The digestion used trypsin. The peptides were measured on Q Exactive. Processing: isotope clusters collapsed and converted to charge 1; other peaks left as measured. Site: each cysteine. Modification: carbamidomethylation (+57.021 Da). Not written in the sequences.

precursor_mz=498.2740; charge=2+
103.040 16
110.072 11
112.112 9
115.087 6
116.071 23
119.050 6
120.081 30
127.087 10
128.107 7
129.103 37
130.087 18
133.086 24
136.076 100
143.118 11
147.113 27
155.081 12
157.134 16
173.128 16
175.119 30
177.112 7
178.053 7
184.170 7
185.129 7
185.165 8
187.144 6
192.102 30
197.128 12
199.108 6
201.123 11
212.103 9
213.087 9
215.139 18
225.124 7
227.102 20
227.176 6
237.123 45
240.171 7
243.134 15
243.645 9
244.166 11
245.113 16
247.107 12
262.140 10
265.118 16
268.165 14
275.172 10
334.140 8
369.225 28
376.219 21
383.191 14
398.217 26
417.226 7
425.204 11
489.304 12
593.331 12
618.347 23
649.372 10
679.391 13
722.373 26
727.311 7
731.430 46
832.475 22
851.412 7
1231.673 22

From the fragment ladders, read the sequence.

For the precursor at m/z 498.2740 in charge state 2+, the neutral mass is 994.533 Da.

y series from the C-terminal end, starting value H2O + H+ (19.018):
y1 147.113: +128.095 = K
y? 275.172: +128.059 = possibly Q, or A + G (order not shown)
y? 376.219: +101.047 = T
y? 489.304: +113.085 = L/I
y? 618.347: +129.043 = E
y? 731.430: +113.083 = L/I
y? 832.475: +101.045 = T
MH+ minus the last y ion: 163.07 = Y

Sequence with mass gaps: YTLELT[gap 128.059]K. L stands for leucine or isoleucine, which have the same mass.

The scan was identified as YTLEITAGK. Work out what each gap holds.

128.059: AG, 128.059 by calculation
Whole peptide: calculated 994.534 Da, measured 994.533.

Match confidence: firm
Labelled peaks:
147.113	y_1
275.172	y_3
376.219	y_4
489.304	y_5
618.347	y_6
731.430	y_7
832.475	y_8
265.118	b_2
129.103	y_1-H2O
130.087	y_1-NH3
247.107	b_2-H2O
237.123	a_2
136.076	imm Y